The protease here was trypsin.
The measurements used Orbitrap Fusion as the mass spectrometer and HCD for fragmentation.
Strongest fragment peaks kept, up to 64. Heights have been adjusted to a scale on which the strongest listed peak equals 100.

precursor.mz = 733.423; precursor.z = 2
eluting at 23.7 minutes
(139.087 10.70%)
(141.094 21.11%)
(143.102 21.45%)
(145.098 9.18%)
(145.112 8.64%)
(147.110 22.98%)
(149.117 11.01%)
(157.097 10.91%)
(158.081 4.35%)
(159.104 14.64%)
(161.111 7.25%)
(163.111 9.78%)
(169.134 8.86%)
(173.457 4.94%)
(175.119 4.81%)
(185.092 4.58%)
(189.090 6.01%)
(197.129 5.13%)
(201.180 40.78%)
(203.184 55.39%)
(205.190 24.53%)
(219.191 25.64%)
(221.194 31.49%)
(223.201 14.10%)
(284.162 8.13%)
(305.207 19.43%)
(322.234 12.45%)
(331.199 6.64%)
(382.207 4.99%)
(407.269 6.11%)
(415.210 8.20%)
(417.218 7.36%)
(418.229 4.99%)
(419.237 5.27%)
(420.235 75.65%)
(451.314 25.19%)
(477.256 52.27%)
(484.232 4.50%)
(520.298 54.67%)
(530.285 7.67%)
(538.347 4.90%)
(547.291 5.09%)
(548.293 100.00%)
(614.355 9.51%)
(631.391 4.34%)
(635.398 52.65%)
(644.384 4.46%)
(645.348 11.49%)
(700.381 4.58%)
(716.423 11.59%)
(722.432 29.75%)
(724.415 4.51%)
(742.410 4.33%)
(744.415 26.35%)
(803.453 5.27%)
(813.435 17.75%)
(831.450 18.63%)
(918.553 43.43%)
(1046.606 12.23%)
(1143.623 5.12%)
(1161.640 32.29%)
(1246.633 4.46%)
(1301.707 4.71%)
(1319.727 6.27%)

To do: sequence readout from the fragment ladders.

Converting the precursor at m/z 733.423 (2+) to neutral mass gives 1464.831 Da.

y ions read from the C-terminal end; the starting point is water plus a proton (19.018):
y1 451.314: +432.296 = K(+304.21)
y2 538.347: +87.033 = S
y3 635.398: +97.051 = P
y4 722.432: +87.034 = S
y6 918.553: +196.121 = a gap that may be P + V (this step gives no order)
y? 1046.606: +128.053 = a gap that may be Q, or A + G (this step gives no order)
Last y ion to whole peptide (MH+): 419.23 = a gap consistent with D, after taking off the terminal +304.21

b ladder, starting at 1.007 for a proton, read from the N-terminus:
b1 420.235: +419.228 = a gap consistent with D, after taking off the terminal +304.21
b2 477.256: +57.021 = G
b3 548.293: +71.037 = A
b4 645.348: +97.055 = P
b5 744.415: +99.067 = V
b6 831.450: +87.035 = S
From the final b ion to the whole peptide (MH+ minus water): 616.38 = an unread stretch

These singly charged ions give only part of the sequence: <gap 419.228>GAPVSPSK(+304.21).

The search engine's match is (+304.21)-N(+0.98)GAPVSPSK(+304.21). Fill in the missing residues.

419.228 = (+304.21)-N(+0.98) (calculated 419.232)
Peptide mass: 1464.840 Da (calculated).

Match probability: 99%
Ion assignments:
* 157.097 = int SP-CO
* 169.134 = int PV-CO
* 185.092 = int SP
* 197.129 = int PV
* 420.235 = b1
* 451.314 = y1
* 477.256 = b2
* 520.298 = a3
* 530.285 = b3-H2O
* 538.347 = y2
* 548.293 = b3
* 635.398 = y3
* 645.348 = b4
* 716.423 = a5
* 722.432 = y4
* 724.415 = prec-H2O++
* 744.415 = b5
* 803.453 = a6
* 813.435 = b6-H2O
* 831.450 = b6
* 918.553 = y6
* 1046.606 = y8